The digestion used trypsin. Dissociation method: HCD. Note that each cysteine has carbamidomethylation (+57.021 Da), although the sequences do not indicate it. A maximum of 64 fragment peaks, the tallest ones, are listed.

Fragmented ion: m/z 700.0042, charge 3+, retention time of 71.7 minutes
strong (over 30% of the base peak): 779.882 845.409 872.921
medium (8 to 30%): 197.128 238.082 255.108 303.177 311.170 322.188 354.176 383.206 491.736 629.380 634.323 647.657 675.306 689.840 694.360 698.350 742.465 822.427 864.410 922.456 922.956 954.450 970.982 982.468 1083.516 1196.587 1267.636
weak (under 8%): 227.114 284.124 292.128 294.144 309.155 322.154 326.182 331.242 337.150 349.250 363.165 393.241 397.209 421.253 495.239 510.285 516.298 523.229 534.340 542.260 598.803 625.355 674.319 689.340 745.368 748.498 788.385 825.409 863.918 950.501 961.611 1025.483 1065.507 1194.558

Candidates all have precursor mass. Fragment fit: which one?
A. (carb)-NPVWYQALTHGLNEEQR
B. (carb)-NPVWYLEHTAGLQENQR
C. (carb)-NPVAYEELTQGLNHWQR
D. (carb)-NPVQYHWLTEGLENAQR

Choose A, (carb)-NPVWYQALTHGLNEEQR.

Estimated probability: 99%
Fragment annotation:
y2	303.18
y5	675.31
y6	788.39
y7	845.41
y8	982.47
y8^2	491.74
y9	1083.52
y9^2	542.26
y10^2	598.80
y11	1267.64
y11^2	634.32
y12^2	698.35
y13^2	779.88
y14^2	872.92
y15^2	922.46
y16^2	970.98
y16^3	647.66
b2	255.11
b3	354.18
y9-18	1065.51
y12-18^2	689.34
y12-17^2	689.84
y14-18^2	863.92
y14-17^2	864.41
b2-17	238.08
b3-17	337.15
b4-17	523.23
a2	227.11
a3	326.18
internal-PV	197.13
internal-YQ	292.13
internal-YQA	363.17
internal-PVW	383.21
internal-PVWYQA	745.37
y15^2+i	922.96